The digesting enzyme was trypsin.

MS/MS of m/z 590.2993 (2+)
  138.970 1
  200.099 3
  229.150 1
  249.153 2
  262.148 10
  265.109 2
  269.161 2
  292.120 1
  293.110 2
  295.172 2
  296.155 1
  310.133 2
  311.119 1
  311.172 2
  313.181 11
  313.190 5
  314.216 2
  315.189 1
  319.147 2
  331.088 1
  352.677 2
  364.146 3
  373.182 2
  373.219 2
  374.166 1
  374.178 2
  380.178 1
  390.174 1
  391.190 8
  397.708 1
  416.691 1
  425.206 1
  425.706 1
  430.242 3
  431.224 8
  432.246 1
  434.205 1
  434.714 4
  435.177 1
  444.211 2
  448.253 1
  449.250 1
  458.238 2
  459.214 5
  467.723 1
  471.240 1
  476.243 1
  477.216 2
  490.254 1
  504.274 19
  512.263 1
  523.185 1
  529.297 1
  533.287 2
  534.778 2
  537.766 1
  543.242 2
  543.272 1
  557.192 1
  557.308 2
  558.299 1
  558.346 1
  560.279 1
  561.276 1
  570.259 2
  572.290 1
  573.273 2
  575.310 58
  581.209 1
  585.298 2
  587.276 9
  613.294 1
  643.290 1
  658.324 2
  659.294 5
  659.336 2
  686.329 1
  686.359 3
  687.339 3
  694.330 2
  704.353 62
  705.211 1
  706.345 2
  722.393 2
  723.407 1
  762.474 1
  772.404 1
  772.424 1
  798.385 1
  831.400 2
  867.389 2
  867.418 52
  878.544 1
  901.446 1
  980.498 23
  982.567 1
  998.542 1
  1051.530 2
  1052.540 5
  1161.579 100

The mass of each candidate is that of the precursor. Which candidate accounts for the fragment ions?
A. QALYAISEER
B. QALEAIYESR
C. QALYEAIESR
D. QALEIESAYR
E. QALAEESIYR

C, namely QALYEAIESR.

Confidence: confident, 99%
Peak identities: y6 at 704.353 | y5 at 575.310 | y7 at 867.418 | y8 at 980.498 | y4 at 504.274 | y2 at 262.148 | b5-H2O at 587.276 | y3 at 391.190 | b3 at 313.190 | b4-NH3 at 459.214 | b6-NH3 at 659.294 | y6-NH3 at 687.339 | b2 at 200.099 | internal-YEA at 364.146 | y3-H2O at 373.182 | internal-YE at 293.110 | b3-H2O at 295.172 | y9 at 1051.530 | y6^2 at 352.677 | b4-H2O at 458.238 | y5-H2O at 557.308 | b6-H2O at 658.324 | y7^2 at 434.205 | y3-NH3 at 374.166 | b3-NH3 at 296.155 | y7-NH3^2 at 425.706 | y6-H2O at 686.329 | y7-H2O^2 at 425.206 | a4 at 448.253 | b4 at 476.243